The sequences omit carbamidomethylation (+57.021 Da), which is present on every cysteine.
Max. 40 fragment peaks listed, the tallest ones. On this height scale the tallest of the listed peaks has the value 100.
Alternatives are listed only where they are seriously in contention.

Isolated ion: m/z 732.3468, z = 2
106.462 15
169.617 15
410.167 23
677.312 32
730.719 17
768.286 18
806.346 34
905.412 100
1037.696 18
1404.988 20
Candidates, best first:
1) ENTTIVEGAGETDK, 60%
Precursor neutral mass: 1462.679 Da
Peak assignments: 677.312 = y_7, 806.346 = y_8, 905.412 = y_9

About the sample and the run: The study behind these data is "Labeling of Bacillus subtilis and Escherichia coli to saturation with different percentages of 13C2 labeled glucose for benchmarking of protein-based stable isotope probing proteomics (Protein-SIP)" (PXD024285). Organisms in this study: Escherichia coli and Bacillus subtilis subsp. subtilis 6051-HGW. The sample was digested using trypsin. Precursors were fragmented using HCD; instrument: Q Exactive Plus.